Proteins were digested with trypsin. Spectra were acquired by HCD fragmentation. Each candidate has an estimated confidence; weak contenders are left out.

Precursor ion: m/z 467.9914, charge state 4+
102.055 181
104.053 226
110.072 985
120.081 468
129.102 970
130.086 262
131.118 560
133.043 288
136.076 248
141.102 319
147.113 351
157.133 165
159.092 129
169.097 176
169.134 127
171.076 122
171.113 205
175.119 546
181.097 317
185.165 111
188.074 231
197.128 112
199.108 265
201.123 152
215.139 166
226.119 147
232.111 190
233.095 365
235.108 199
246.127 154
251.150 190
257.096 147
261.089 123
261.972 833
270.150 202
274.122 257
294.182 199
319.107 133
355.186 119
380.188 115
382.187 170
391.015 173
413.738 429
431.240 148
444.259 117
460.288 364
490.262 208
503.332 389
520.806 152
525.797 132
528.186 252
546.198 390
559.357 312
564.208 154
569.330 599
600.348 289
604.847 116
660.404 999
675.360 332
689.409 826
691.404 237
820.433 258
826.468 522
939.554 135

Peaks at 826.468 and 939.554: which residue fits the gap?
The gap comes to 113.086. The residue that fits is leucine or isoleucine (L/I), residue mass 113.084.

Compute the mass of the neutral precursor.
(m/z − 1.00728) × 4 = 1867.936 Da.

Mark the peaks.
175.119 (y1 +R); 503.332 (y4 +SKL); 689.409 (y5 +W); 826.468 (y6 +H); 413.738 (y6++); 939.554 (y7 +I); 520.806 (y8++ +T); 569.330 (y9++ +P); 604.847 (y10++ +A); 319.107 (b3 +C[Carbamidomethyl]SA); 564.208 (b6 +TGS); 546.198 (b6-H2O); 133.043 (a1); 110.072 (immonium H); 159.092 (immonium W)

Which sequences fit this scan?
C[Carbamidomethyl]SATGSPAPTIHWSKLR, confident

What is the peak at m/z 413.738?
Ion: y6++. m/z: 413.738. Corresponds to the last 6 residues (HWSKLR), charge 2+.

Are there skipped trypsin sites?
1: after K15.

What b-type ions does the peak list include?
b3 and b6.

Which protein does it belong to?
Basement membrane-specific heparan sulfate proteoglycan core protein (HSPG2, P98160), residues 3233 to 3249.